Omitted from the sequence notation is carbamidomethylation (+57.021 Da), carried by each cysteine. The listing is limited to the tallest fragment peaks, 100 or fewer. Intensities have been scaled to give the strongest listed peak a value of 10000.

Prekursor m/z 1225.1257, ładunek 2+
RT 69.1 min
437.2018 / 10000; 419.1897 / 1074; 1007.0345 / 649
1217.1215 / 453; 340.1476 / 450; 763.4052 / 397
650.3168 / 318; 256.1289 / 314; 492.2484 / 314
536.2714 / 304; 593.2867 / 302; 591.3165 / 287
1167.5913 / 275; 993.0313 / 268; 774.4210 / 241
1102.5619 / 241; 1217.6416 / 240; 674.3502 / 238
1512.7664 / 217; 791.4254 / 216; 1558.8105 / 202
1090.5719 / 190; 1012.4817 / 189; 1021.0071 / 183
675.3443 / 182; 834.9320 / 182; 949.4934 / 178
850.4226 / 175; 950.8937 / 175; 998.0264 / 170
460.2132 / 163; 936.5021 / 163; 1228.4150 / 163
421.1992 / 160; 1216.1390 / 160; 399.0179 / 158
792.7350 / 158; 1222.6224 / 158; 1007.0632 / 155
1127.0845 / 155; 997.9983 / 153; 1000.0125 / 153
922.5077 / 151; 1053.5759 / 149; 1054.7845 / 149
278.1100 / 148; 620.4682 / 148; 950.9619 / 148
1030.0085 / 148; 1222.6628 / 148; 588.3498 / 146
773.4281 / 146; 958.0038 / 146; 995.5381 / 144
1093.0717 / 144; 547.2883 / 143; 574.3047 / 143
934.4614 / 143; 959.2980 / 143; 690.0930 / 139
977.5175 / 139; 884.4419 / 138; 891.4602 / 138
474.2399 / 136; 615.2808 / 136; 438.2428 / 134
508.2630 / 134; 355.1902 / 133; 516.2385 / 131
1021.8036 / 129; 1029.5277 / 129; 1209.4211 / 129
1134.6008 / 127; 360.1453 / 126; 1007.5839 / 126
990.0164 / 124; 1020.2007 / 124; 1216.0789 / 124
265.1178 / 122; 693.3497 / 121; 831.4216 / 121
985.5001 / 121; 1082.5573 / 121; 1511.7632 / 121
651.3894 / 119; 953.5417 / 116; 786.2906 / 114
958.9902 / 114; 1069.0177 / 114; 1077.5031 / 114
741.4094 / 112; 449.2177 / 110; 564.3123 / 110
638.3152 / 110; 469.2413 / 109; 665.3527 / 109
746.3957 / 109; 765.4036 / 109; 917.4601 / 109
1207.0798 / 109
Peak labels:
256.1289,int. PGT
265.1178,y2-H2O
278.1100,b2
340.1476,y3
419.1897,y4-H2O
437.2018,y4
474.2399,b4-H2O
492.2484,b4
536.2714,y5
591.3165,b5
593.2867,y6
650.3168,y7
674.3502,b6-H2O
675.3443,b6-NH3
763.4052,y8
773.4281,b7-H2O
791.4254,b7
834.9320,b15-H2O²⁺
891.4602,y9
977.5175,b9-H2O
995.5381,b9
998.0264,b19-H2O²⁺
1007.0345,b19²⁺
1090.5719,y11
1134.6008,b22²⁺
1216.1390,precursor-H2O²⁺
1222.6628,b11
1511.7632,y15
1512.7664,y15 iso1
1558.8105,b14
Sequence: NYTLVTVFGNLHQAQLGGVPGTY
Est. probability: 99%
Chemical formula: C112H169N29O33 | Theoretical neutral mass: 2448.2438 Da | Mass error: -2.8 ppm | Backbone bonds with an ion: 16 of 22 | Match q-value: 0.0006 | Protein: Nuclear pore complex protein Nup93 (NUP93, Q8N1F7) | Species: Homo sapiens | Termini: one end was not made by the enzyme | Stretches of unproven order: N1-Y2, T3-L4, T6-V7, N10-L11, Q13-A14, G21-T22

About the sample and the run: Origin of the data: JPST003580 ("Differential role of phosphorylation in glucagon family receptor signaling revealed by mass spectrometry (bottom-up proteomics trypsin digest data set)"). Sample from Homo sapiens. Sample details: strain: FreeStyle 293-F; material: cells; treatment: biotinylated GCGR antagonist; dose: 1 µM; time: 10 min. Digestion: trypsin.